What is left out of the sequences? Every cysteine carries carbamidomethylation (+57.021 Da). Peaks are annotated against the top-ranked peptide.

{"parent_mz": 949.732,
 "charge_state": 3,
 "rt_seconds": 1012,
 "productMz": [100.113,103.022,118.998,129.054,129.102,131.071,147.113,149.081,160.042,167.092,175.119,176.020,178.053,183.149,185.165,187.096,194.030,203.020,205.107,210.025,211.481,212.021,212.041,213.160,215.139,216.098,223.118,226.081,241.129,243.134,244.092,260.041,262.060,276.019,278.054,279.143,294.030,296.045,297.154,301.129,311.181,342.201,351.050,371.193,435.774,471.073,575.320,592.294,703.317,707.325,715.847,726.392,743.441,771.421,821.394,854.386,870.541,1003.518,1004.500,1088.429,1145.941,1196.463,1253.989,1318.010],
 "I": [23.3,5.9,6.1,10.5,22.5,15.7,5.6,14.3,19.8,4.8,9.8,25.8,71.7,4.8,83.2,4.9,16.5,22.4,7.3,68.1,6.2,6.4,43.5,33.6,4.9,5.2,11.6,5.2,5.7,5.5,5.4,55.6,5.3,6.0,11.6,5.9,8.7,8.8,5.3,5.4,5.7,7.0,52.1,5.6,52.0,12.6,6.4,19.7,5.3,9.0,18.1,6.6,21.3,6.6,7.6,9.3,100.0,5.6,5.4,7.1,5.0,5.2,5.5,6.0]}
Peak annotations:
185.165 a2
213.160 b2
342.201 b3
592.294 y6
707.325 y7
854.386 y8
1088.429 y20 2+
1145.941 y21 2+
1196.463 y22 2+
1318.010 y24 2+
Likeliest peptide: VIENTDGSEEEMDARDSDFN(deam)GTKASE (confidence 0.90)
Modified residues: deamidation on N20
Bond coverage: 8 of 25
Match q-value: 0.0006
Species: Mus musculus
Observed mass: 2846.174 Da

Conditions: Species: Mus musculus. Peptides were generated by digestion with trypsin. The fragmentation method was HCD, and the measurements were made on Q Exactive HF.